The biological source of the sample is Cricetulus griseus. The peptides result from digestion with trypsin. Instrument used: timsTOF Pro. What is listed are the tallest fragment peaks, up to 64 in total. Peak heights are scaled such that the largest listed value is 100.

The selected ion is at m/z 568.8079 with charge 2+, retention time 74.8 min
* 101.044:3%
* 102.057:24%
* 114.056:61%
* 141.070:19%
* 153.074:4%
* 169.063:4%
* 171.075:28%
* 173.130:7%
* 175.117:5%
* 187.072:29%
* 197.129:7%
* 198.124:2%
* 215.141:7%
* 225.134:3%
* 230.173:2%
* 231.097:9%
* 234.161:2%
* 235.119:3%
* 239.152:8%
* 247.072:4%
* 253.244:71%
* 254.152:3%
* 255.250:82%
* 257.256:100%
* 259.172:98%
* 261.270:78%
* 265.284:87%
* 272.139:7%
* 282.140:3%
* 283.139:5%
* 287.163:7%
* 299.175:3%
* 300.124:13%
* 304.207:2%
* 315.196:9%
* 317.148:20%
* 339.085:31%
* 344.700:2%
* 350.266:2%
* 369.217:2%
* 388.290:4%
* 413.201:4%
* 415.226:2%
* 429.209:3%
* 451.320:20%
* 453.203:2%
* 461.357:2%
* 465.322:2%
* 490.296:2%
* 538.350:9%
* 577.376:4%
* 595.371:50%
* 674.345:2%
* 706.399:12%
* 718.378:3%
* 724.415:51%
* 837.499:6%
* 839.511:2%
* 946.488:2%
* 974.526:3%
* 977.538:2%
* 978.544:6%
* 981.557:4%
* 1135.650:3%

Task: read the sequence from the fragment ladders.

The uncharged mass of the precursor at m/z 568.8079 (2+) is 1135.601 Da.

y ions: C-terminus first, starting mass water plus a proton (19.018):
y1 451.320: +432.302 = K(+304.21)
y2 538.350: +87.030 = S
y3 595.371: +57.021 = G
y4 724.415: +129.044 = E
y5 837.499: +113.084 = L/I
Delta (MH+ - last y): 299.11 = a gap, not read here

Series: b; read from: N-terminus; start: a proton (1.007):
b1 114.056: +113.049 = A with the terminal +42.01
b2 171.075: +57.019 = G
b3 300.124: +129.049 = E
b4 413.201: +113.077 = L/I

The matched peptide is (ac)-AGELEGSK(tmtpro), calculated mass 1135.605 Da. The masses do not tell L from I, so that choice is not read from the ladders.

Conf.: very strong
Peak assignments: 114.056 [b1] | 171.075 [b2] | 300.124 [b3] | 413.201 [b4] | 451.320 [y1] | 538.350 [y2] | 595.371 [y3] | 706.399 [y4-H2O] | 724.415 [y4] | 837.499 [y5]